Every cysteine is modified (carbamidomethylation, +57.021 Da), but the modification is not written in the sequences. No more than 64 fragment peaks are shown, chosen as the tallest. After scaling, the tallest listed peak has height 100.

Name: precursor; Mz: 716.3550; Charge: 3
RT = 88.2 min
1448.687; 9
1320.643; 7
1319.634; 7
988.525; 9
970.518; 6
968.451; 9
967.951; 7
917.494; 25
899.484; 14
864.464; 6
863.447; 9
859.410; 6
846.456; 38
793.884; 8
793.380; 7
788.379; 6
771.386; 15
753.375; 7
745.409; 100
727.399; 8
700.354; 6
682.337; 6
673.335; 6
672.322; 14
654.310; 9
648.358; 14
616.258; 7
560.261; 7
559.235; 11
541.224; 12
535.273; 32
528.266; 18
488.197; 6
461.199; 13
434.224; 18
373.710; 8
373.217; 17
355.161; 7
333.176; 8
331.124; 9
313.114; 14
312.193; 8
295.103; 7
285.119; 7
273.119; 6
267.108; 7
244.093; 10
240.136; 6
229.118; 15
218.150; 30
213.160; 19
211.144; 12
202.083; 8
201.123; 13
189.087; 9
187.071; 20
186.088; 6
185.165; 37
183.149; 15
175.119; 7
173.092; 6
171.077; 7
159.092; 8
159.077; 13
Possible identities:
1. VLFAMHELNNDWNRPYK [90%]
Chemical formula: C98H143N27O26S
Monoisotopic mass: 2146.0418 Da
Share of listed intensity explained: 18%
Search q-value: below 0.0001
Order not fixed by the main ion series: V1-L2, F3-M5, L8-N9, N10-D11, W12-K17
Peak annotations:
159.092,imm(W)
185.165,a2
213.160,b2
528.266,b9 2+
793.380,y12 2+
793.884,y12 2+ 13C
863.447,y6
967.951,y15 2+
968.451,y15 2+ 13C
1319.634,y10
1320.643,y10 13C
1448.687,y11

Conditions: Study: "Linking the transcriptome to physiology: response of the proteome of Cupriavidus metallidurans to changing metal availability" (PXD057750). Species of origin: Cupriavidus metallidurans CH34. Conditions of this sample: medium: Tris-buffered mineral salt medium with sodium gluconate. Cleaved with trypsin. Instrument: Orbitrap Exploris 480, HCD.